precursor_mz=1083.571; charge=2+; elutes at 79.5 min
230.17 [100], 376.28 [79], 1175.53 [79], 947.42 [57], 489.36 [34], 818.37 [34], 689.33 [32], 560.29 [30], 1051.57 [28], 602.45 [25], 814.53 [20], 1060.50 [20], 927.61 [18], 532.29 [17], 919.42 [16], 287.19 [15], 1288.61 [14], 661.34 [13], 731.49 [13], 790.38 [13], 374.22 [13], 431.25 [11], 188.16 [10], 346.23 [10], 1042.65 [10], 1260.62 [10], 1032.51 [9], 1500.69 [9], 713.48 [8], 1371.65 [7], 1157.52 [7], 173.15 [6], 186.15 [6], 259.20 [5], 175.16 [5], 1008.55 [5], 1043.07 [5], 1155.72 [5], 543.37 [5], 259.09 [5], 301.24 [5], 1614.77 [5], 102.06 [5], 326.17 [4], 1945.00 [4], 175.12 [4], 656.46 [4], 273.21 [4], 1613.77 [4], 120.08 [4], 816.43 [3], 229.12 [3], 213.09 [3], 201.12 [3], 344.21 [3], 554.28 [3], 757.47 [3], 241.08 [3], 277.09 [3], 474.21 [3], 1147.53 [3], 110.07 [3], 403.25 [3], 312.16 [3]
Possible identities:
1. (tmt)-GSGEEEEIDIM(ox)ELLK(tmt): secure
Bonds covered: 14 of 14; Protein match: Titin (Ttn, A2ASS6); Position in protein: 9458-9472; Measured neutral mass: 2165.127 Da; Stretches of unproven order: none
Peak assignments:
376.28 y1
489.36 y2
602.45 y3
731.49 y4
287.19 b1
374.22 b2
431.25 b3
560.29 b4
689.33 b5
818.37 b6
947.42 b7
1060.50 b8
1175.53 b9
1288.61 b10
713.48 y4-H2O
814.53 y5-CH4SO
927.61 y6-CH4SO
1155.72 y8-CH4SO
1157.52 b9-H2O
1371.65 b11-CH4SO
1500.69 b12-CH4SO
1613.77 b13-CH4SO
259.20 a1
346.23 a2
403.25 a3
532.29 a4
661.34 a5
790.38 a6
919.42 a7
1032.51 a8
1147.53 a9
1260.62 a10
1051.57 parent-CH4SO²⁺
201.12 int. ID-CO
229.12 int. ID
241.08 int. EE-H2O
259.09 int. EE
277.09 int. M(ox)E
102.06 imm E
230.17 intact tag
1614.77 b13-CH4SO iso1

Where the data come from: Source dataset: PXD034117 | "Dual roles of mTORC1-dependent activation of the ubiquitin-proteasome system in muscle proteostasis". Origin (species): Mus musculus. Sample conditions: material: skeletal muscle. Proteolysis was carried out with trypsin. Instrument: Q Exactive HF.